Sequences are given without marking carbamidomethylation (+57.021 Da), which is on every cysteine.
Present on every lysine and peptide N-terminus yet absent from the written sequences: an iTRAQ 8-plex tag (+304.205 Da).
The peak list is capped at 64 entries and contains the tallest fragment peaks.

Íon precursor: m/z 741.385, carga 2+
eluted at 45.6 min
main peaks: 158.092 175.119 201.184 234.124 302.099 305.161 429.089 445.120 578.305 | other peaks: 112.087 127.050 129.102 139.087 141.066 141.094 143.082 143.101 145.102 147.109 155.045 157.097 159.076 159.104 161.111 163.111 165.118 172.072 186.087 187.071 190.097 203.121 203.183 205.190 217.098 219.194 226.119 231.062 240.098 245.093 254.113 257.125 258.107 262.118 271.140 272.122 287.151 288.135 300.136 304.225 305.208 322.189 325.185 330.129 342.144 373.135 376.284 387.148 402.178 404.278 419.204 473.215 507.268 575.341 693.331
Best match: VNGVDDAANFR (confidence 99%)
PTMs: only the fixed ones
Formula: C56[13C]7H100N19[15N]O21
Theoretical neutral mass: 1480.7577 Da
Intensity explained: 36%
Backbone bonds with an ion: 7 of 10
Protein: Unconventional myosin-Ib (Myo1b, Q05096)
Observed mass: 1480.755 Da
Order taken from the database: N2-G3, V4-D5, A8-N9
Matched peaks: [(175.119, "y1"), (322.189, "y2"), (507.268, "y4"), (578.305, "y5"), (693.331, "y6"), (404.278, "b1"), (575.341, "b3"), (158.092, "y1-17"), (305.161, "y2-17"), (419.204, "y3-17"), (376.284, "a1"), (257.125, "internal AAN"), (258.107, "internal DAA"), (271.140, "internal NGV"), (272.122, "internal GVD"), (302.099, "internal DDA"), (330.129, "internal VDD"), (373.135, "internal DDAA"), (387.148, "internal GVDD"), (112.087, "Imm-R-17"), (305.208, "whole tag")]

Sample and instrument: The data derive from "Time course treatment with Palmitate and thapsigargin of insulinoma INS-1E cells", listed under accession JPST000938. The sample material stems from Rattus rattus. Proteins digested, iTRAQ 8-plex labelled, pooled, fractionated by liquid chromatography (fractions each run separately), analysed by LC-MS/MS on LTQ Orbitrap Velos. Sample details: material: INS-1E insulinoma cells; strain: INS-1E. The protease used was trypsin. Spectra from LTQ Orbitrap Velos, fragmentation method HCD.